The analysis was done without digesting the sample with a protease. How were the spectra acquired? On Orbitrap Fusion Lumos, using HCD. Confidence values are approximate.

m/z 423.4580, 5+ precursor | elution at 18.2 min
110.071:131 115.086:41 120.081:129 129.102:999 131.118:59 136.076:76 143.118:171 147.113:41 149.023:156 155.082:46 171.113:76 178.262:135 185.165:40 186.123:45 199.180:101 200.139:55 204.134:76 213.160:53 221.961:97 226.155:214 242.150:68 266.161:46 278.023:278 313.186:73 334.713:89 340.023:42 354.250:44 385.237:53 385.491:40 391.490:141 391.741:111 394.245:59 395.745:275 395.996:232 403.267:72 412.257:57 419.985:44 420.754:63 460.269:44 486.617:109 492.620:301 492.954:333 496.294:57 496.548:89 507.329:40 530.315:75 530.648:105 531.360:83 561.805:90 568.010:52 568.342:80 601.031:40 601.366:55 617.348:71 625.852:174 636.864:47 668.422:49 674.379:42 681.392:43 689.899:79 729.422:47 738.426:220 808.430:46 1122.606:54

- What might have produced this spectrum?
  IQAVLLPKKTESHHKAKGK - almost certain

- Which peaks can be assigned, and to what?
  110.071 (imm H) | 129.102 (y1-18) | 147.113 (y1) | 186.123 (y2-18) | 204.134 (y2) | 242.150 (b2) | 313.186 (b3) | 334.713 (y6^2+) | 354.250 (PKK internal) | 394.245 (b4-18) | 403.267 (y4) | 412.257 (b4) | 460.269 (y12^3+) | 492.620 (y13^3+) | 492.954 (y13^3+ M+1) | 507.329 (b5-18) | 530.315 (y14^3+) | 530.648 (y14^3+ M+1) | 531.360 (y5) | 561.805 (y10^2+) | 568.010 (y15^3+) | 568.342 (y15^3+ M+1) | 601.031 (y16^3+) | 601.366 (y16^3+ M+1) | 625.852 (y11^2+) | 668.422 (y6) | 681.392 (y12-17^2+) | 689.899 (y12^2+) | 729.422 (y13-18^2+) | 738.426 (y13^2+) | 1122.606 (y10)

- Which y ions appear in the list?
  y1, y2, y4, y5, y6, y10, y11, y12, y13, y14, y15 and y16.

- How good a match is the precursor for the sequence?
  That is an error of +0.2 ppm, since the calculated m/z is 423.4579.